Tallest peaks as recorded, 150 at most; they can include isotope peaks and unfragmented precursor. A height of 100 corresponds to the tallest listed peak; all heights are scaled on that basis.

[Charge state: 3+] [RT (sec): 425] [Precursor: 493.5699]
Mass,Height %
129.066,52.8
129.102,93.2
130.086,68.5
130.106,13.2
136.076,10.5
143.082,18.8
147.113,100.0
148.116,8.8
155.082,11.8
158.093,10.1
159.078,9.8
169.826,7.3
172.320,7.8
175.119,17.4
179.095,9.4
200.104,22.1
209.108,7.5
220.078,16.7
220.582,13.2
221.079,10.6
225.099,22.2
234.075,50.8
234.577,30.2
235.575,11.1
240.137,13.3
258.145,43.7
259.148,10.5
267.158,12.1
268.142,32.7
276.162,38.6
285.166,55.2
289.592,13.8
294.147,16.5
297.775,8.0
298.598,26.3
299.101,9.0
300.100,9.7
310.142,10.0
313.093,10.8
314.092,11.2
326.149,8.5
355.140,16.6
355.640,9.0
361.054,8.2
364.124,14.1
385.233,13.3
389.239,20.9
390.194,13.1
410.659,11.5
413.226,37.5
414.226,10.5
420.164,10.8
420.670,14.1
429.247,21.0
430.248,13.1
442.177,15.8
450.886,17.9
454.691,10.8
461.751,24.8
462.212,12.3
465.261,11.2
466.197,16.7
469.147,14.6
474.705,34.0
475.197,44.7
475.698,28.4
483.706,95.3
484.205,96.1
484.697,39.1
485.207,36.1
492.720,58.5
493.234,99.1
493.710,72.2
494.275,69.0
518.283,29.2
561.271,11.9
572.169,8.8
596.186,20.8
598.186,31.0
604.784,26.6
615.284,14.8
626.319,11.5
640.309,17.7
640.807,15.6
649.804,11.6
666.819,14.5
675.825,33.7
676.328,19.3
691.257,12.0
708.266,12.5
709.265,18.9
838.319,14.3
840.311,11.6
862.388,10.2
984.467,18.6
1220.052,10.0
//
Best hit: GAAASHTQEHVNEK
Estimated confidence: 0.99
PTMs: none; Calculated monoisotopic mass: 1477.6910 Da; Explained intensity: 26%; Bonds covered: 8 of 13; Observed mass: 1477.688 Da
Peak labels: 129.066 -> b2, 129.102 -> y1-H2O, 130.086 -> y1-NH3, 130.106 -> y1-H2O isotope, 147.113 -> y1, 148.116 -> y1 isotope, 200.104 -> b3, 258.145 -> y2-H2O, 259.148 -> y2-H2O isotope, 390.194 -> y3, 450.886 -> y12^3+, 561.271 -> y9^2+, 604.784 -> y10^2+, 626.319 -> y5, 640.309 -> y11^2+, 640.807 -> y11^2+ isotope, 666.819 -> y12-H2O^2+, 675.825 -> y12^2+, 676.328 -> y12^2+ isotope, 984.467 -> y8

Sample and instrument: Sample conditions: strain: H9c2. Digestion was done with trypsin. Tandem mass spectra were obtained by HCD.